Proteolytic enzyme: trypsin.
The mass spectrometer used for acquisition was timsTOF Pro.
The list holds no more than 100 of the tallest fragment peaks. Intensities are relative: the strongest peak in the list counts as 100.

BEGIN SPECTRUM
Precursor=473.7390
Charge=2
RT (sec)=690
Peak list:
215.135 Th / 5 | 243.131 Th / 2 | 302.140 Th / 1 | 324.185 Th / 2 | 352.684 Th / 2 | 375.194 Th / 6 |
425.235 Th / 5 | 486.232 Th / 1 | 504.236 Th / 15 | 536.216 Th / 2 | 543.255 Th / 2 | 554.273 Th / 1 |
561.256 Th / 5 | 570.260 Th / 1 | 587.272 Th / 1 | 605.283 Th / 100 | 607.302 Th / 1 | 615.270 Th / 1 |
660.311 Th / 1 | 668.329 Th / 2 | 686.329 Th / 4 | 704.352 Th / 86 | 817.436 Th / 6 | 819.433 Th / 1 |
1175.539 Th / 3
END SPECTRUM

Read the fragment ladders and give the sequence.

The precursor m/z of 473.7390 at charge 2+ translates to a neutral mass of 945.463 Da.

y series, reading in from the C-terminus, initial value water plus a proton (19.018):
y(n) 375.194: +356.176 = a stretch of undetermined residues
y(n) 504.236: +129.042 = E
y(n) 605.283: +101.047 = T
y(n) 704.352: +99.069 = V
y(n) 817.436: +113.084 = L/I
Gap from the last y ion to MH+: 129.03 = E

Sequence with mass gaps: ELVTE[356.176 Da]. L stands for leucine or isoleucine, which have the same mass.

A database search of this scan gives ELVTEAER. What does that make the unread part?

AER accounts for the 356.176 gap (calc. 356.181).
Peptide mass: 945.477 Da (calculated).

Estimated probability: 0.99
Fragment ions: {"a2": 215.135, "b2": 243.131, "b3-H2O": 324.185, "y6 2+": 352.684, "y3": 375.194, "b4-H2O": 425.235, "y4-H2O": 486.232, "y4": 504.236, "b5-H2O": 554.273, "y5-H2O": 587.272, "y5": 605.283, "y6": 704.352, "y7": 817.436}